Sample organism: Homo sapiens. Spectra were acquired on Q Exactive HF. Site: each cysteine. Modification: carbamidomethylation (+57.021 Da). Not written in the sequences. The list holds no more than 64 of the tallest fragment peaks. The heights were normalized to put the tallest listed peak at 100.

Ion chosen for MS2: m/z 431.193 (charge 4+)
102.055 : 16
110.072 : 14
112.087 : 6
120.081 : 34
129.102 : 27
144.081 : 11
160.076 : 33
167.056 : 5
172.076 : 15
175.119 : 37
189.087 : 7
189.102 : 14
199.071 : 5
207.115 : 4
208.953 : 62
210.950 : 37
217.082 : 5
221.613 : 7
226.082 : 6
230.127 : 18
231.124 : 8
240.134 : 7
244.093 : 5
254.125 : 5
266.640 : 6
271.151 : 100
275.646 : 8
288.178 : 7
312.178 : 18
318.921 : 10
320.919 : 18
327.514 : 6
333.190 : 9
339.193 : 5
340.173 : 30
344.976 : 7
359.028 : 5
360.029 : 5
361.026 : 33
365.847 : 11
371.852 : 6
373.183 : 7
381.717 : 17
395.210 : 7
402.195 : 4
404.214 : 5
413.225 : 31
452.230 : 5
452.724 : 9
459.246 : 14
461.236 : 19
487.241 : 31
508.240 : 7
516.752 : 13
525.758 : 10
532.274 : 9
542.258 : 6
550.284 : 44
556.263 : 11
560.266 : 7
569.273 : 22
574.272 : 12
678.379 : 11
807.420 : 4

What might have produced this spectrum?
RNS(+79.97)FSENEKHTHR 0.90 / RNSFS(+79.97)ENEKHTHR 0.05

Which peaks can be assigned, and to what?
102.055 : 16 [imm(E)]
110.072 : 14 [imm(H)]
112.087 : 6 [imm(R-NH3)]
120.081 : 34 [imm(F)]
129.102 : 27 [none]
144.081 : 11 [none]
160.076 : 33 [none]
167.056 : 5 [none]
172.076 : 15 [none]
175.119 : 37 [y1]
189.087 : 7 [internal SE-CO]
189.102 : 14 [none]
199.071 : 5 [internal SE-H2O]
207.115 : 4 [y3(2+)]
208.953 : 62 [none]
210.950 : 37 [none]
217.082 : 5 [internal SE]
221.613 : 7 [none]
226.082 : 6 [internal EN-H2O]
230.127 : 18 [none]
231.124 : 8 [none]
240.134 : 7 [none]
244.093 : 5 [internal EN]
254.125 : 5 [b2-NH3]
266.640 : 6 [y4-H2O(2+)]
271.151 : 100 [b2]
275.646 : 8 [y4(2+)]
288.178 : 7 [none]
312.178 : 18 [y2]
318.921 : 10 [none]
320.919 : 18 [none]
327.514 : 6 [none]
333.190 : 9 [none]
339.193 : 5 [none]
340.173 : 30 [b3-H3PO4]
344.976 : 7 [none]
359.028 : 5 [none]
360.029 : 5 [none]
361.026 : 33 [none]
365.847 : 11 [none]
371.852 : 6 [none]
373.183 : 7 [none]
381.717 : 17 [none]
395.210 : 7 [y3-H2O]
402.195 : 4 [none]
404.214 : 5 [y6(2+)]
413.225 : 31 [y3]
452.230 : 5 [y7-H2O(2+)]
452.724 : 9 [y7-NH3(2+)]
459.246 : 14 [none]
461.236 : 19 [y7(2+)]
487.241 : 31 [b4-H3PO4]
508.240 : 7 [none]
516.752 : 13 [y8-H2O(2+)]
525.758 : 10 [y8(2+)]
532.274 : 9 [y4-H2O]
542.258 : 6 [none]
550.284 : 44 [y4]
556.263 : 11 [none]
560.266 : 7 [y9-H2O(2+)]
569.273 : 22 [y9(2+)]
574.272 : 12 [b5-H3PO4]
678.379 : 11 [y5]
807.420 : 4 [y6]